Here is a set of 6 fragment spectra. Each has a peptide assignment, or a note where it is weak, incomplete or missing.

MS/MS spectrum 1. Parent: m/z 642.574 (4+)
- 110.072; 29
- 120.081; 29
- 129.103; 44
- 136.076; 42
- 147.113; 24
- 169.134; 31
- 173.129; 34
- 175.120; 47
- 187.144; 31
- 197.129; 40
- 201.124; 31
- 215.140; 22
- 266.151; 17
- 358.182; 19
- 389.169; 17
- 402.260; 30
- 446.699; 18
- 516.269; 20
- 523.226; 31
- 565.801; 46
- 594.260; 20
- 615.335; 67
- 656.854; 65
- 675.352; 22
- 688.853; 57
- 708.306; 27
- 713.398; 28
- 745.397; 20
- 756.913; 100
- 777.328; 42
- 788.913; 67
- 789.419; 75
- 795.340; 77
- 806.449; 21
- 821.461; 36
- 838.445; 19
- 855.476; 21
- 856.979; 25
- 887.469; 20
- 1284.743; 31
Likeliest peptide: N(deam)GNHVANSPVSIM(ox)VVQSEIGDARR (0.85); else NGN(deam)HVANSPVSIM(ox)VVQSEIGDARR (0.10)
Same sequence; the site is what is uncertain.
Peak identities for the first candidate: immonium H (110.07), int(PV-CO) (169.13), int(SI-CO) (173.13), y(1) (175.12), int(PV) (197.13), int(SI) (201.12), b(8)-H2O++ (389.17), y(3) (402.26), b(9)++ (446.70), y(9)++ (516.27), b(5) (523.23), y(10)++ (565.80), b(6) (594.26), y(11)++ (615.34), y(12)-CH4SO++ (656.85), y(12)++ (688.85), b(7) (708.31), y(13)-CH4SO++ (713.40), y(13)++ (745.40), y(14)-CH4SO++ (756.91), b(8)-H2O (777.33), y(14)++ (788.91), y(14)++ isotope (789.42), b(8) (795.34), y(15)-CH4SO++ (806.45), y(15)++ (838.45)

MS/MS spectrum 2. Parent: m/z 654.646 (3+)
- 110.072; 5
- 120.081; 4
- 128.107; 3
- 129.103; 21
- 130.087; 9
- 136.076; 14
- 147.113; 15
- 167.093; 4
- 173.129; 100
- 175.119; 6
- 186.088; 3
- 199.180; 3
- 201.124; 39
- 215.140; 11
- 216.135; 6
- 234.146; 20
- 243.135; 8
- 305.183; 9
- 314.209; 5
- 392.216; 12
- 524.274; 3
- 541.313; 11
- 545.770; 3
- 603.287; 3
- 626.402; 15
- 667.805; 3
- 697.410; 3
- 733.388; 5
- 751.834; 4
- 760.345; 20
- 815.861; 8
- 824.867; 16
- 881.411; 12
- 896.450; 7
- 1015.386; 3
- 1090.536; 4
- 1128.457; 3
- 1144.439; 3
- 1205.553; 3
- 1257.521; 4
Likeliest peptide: SLLEGQEDH(cam)YNNLSASK (0.90)
Peak identities: immonium H (110.07), y(1)-H2O (129.10), y(1)-NH3 (130.09), immonium Y (136.08), y(1) (147.11), a(2) (173.13), int(GQ) (186.09), b(2) (201.12), int(LE-CO) (215.14), y(2)-H2O (216.14), y(2) (234.15), int(LE) (243.14), y(3) (305.18), b(3) (314.21), y(4) (392.22), y(9)++ (545.77), y(10)++ (603.29), y(11)++ (667.81), y(7) (733.39), y(13)-NH3++ (751.83), y(13)++ (760.35), y(14)-H2O++ (815.86), y(14)++ (824.87), y(15)++ (881.41), y(8) (896.45), y(9) (1090.54), y(10) (1205.55)

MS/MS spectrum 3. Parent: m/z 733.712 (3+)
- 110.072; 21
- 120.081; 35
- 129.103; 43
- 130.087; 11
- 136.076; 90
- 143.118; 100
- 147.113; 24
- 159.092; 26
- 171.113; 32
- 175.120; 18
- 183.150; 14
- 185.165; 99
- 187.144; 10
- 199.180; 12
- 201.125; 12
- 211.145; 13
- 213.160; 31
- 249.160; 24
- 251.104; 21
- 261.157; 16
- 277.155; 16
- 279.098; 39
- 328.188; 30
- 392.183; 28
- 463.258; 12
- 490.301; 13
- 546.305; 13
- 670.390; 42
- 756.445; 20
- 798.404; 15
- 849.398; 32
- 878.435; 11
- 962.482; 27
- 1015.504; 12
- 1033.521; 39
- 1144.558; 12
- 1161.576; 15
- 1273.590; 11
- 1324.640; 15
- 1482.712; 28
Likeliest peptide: AVDDLNLHSYSNLPIWVNK via the M+1 peak (0.65); else AVDDLNLHSYSN(deam)LPIWVNK (0.15); else something else (0.20)
A deamidated peptide is hard to tell from a heavier isotope of the unmodified one.
Peak identities for the first candidate: immonium H (110.07), y(1)-H2O (129.10), y(1)-NH3 (130.09), immonium Y (136.08), a(2) (143.12), y(1) (147.11), immonium W (159.09), b(2) (171.11), y(2) (261.16), y(4) (546.31), y(6) (756.45), b(8) (878.44)

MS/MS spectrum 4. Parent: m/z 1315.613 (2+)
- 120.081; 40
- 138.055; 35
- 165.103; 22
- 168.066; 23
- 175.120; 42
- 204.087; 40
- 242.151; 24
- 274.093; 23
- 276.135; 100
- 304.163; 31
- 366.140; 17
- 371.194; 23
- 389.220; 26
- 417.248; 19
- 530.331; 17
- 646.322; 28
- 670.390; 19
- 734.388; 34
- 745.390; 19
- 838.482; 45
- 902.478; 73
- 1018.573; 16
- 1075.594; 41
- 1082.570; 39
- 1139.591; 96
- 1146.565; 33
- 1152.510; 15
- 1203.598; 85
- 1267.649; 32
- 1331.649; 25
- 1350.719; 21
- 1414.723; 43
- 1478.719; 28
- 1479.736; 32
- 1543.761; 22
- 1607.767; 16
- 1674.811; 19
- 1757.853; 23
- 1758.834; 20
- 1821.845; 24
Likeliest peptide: FQLQEVMM(ox)EFQGPM(diox)PAGMLIER (0.40); else FQLQEVM(ox)MEFQGPM(diox)PAGMLIER (0.30); else FQLQEVM(ox)MEFQGPMPAGM(diox)LIER (0.15)
Same sequence; the site is what is uncertain.
Peak identities for the first candidate: immonium F (120.08), y(1) (175.12), b(2) (276.14), y(2) (304.16), int(LQE) (371.19), b(3) (389.22), y(3) (417.25), y(4) (530.33), b(5) (646.32), b(6) (745.39), y(10) (1146.57), b(9) (1152.51), y(11) (1203.60), y(12) (1331.65), y(13) (1478.72), y(14) (1607.77), y(16)-CH4SO (1821.85)

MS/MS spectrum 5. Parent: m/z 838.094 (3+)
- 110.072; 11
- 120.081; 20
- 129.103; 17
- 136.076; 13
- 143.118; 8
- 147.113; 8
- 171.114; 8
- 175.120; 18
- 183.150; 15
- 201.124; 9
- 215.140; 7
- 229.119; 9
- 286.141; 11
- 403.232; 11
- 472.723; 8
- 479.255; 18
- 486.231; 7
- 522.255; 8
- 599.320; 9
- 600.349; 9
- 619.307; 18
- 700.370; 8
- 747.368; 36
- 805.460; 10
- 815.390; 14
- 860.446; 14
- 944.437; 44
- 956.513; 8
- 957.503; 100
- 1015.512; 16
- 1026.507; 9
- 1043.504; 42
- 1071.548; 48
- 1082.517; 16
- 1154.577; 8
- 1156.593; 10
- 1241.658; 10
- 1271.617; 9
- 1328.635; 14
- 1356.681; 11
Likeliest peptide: K(cam)ANDITDEVLDGLNPIQTDVER (0.45); else KAND(cam)ITDEVLDGLNPIQTDVER (0.30); else something else (0.25)
Same sequence; the site is what is uncertain.
Peak identities for the first candidate: b(2)-H2O++ (120.08), int(GL-CO) (143.12), int(GL) (171.11), y(1) (175.12), int(DI-CO) (201.12), int(IT) (215.14), int(DI) (229.12), int(LDG) (286.14), y(3) (403.23), b(8)++ (472.72), y(8)++ (479.26), b(4) (486.23), b(9)++ (522.26), b(5) (599.32), y(5) (619.31), b(6) (700.37), y(6) (747.37), b(7) (815.39), y(7) (860.45), b(8) (944.44), y(8) (957.50), a(9) (1015.51), b(9) (1043.50), y(9) (1071.55), b(10) (1156.59), y(11) (1241.66), b(11) (1271.62), b(12) (1328.64), y(12) (1356.68)

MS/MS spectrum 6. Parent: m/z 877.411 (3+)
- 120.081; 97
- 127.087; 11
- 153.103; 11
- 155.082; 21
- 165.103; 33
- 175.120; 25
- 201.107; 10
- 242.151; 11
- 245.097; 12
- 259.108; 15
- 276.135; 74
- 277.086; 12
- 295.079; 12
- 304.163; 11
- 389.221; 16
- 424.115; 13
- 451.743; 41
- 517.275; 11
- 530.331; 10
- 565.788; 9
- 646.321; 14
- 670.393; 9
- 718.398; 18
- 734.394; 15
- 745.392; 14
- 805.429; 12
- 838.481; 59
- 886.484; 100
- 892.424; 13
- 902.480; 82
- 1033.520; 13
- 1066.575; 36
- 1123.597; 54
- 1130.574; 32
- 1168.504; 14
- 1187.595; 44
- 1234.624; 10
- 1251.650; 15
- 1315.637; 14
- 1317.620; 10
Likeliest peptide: FQLQEVMM(diox)EFQGPMPAGM(ox)LIER (0.45); else FQLQEVM(diox)MEFQGPMPAGM(ox)LIER (0.40)
Same sequence; the site is what is uncertain.
Peak identities for the first candidate: immonium F (120.08), int(GP-CO) (127.09), int(GP) (155.08), y(1) (175.12), int(QL) (242.15), b(2)-NH3 (259.11), b(2) (276.14), int(MM(diox)) (295.08), y(2) (304.16), b(3) (389.22), y(8)++ (451.74), b(4) (517.28), y(4) (530.33), y(10)++ (565.79), b(5) (646.32), y(6)-CH4SO (670.39), y(6) (734.39), b(6) (745.39), y(7) (805.43), y(8)-CH4SO (838.48), y(8) (902.48), y(9) (1033.52), y(10)-CH4SO (1066.58), y(11)-CH4SO (1123.60), y(10) (1130.57), b(9) (1168.50), y(11) (1187.60), y(12)-CH4SO (1251.65)

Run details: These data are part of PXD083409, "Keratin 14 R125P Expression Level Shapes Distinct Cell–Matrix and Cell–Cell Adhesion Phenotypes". Biological source: Homo sapiens. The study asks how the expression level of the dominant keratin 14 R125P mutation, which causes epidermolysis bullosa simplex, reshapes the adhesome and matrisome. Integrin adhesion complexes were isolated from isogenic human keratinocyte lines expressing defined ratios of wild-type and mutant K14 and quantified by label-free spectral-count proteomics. Conditions of this sample: material: integrin adhesion complexes from keratinocytes; time: 72 h culture; extract: DTBP-crosslinked integrin adhesion complex isolation, in-gel trypsin digestion. The peptides result from digestion with trypsin. Mass spectrometer: Q Exactive HF.